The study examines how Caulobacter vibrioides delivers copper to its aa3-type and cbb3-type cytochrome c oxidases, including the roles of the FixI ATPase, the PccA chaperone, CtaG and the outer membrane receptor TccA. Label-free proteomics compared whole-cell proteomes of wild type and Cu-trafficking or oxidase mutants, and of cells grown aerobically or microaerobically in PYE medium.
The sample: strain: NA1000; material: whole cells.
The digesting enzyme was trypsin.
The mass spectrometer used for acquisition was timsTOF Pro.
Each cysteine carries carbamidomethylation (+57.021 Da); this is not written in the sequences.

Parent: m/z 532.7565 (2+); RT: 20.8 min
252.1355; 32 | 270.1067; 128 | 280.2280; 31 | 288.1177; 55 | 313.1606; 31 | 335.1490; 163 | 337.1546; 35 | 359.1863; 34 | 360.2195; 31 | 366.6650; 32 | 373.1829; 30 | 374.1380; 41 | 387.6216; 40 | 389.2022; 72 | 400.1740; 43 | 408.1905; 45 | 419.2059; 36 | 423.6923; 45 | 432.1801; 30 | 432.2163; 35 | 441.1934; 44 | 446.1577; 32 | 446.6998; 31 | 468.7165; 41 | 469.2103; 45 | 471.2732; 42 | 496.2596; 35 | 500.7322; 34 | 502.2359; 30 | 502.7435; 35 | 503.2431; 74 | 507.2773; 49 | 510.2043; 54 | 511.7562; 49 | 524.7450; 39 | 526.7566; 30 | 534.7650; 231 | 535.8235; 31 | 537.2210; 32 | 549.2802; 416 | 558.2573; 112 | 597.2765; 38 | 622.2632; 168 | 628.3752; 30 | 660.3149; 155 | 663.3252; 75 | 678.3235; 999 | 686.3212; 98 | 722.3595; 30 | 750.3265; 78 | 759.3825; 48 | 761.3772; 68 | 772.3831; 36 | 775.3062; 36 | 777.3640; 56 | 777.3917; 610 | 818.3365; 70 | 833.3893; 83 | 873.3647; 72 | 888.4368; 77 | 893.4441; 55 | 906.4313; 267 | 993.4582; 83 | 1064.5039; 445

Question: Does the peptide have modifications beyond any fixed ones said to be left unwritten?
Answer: None.

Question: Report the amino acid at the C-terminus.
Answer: R, that is, arginine.

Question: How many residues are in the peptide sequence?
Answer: The peptide is 9 residues long.

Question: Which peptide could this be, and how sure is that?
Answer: ASEVETLCR
Confidence in the match: 0.99

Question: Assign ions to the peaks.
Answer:
ion	m/z
y2 +CR	335.1490
y4 +TL	549.2802
y5 +E	678.3235
y6 +V	777.3917
y6²⁺	389.2022
y7 +E	906.4313
y8 +S	993.4582
b3 +ASE	288.1177
y5-H2O	660.3149
y6-H2O	759.3825
b3-H2O	270.1067
parent	1064.5039

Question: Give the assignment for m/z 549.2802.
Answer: The peak at m/z 549.2802 comes from y4, that is, the last 4 residues (TLCR), charge 1+.

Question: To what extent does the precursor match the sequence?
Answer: Against the calculated m/z of 532.7557, the error is +1.5 ppm.

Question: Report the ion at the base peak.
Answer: Ion y5 is the peak at m/z 678.3235: the last 5 residues (ETLCR), charge 1+.